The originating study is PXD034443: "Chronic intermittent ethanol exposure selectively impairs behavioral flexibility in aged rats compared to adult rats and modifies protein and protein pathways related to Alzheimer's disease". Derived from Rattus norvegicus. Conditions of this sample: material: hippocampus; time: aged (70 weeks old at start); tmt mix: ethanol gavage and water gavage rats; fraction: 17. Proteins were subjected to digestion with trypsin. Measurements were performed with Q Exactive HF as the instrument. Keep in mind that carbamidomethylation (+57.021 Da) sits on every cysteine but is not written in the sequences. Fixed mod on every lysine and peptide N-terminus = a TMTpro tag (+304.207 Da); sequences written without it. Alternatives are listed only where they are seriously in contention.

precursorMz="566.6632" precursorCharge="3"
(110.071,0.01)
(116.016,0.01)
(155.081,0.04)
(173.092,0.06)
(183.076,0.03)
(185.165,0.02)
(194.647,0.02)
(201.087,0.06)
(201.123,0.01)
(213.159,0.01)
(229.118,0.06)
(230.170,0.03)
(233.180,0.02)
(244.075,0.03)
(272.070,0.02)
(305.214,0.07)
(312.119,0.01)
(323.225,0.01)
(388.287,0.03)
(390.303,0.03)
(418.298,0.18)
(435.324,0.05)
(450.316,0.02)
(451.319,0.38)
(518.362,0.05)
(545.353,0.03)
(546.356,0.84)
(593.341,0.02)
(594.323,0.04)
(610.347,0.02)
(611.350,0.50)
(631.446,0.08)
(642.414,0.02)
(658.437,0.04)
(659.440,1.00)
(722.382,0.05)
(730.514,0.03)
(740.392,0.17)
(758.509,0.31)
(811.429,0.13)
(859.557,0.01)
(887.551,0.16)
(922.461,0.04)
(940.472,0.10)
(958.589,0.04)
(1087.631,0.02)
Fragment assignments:
mz,ion
451.319,y1
611.350,y2
740.392,y3
811.429,y4
940.472,y5
418.298,b1
546.356,b2
659.440,b3
758.509,b4
887.551,b5
958.589,b6
1087.631,b7
593.341,y2-H2O
594.323,y2-NH3
722.382,y3-H2O
922.461,y5-H2O
642.414,b3-NH3
390.303,a1
518.362,a2
631.446,a3
730.514,a4
859.557,a5
173.092,internal EA-CO
183.076,internal EA-H2O
185.165,internal LV-CO
201.087,internal EA
201.123,internal VE-CO
213.159,internal LV
229.118,internal VE
305.214,tag ion
Hits:
#1 LQLVEAECK [99%]
Formula: C62[13C]14H130N14[15N]4O22S
Calculated monoisotopic mass: 1696.9679 Da
Precursor error: -0.1 ppm
Backbone bonds with an ion: 8 of 8
From protein: RAB GTPase activating protein 1 (Rabgap1, D3ZX42)
Position in protein: 1015-1023
Species: Rattus norvegicus
Precursor neutral mass: 1696.968 Da
Residues whose order the peaks leave open: none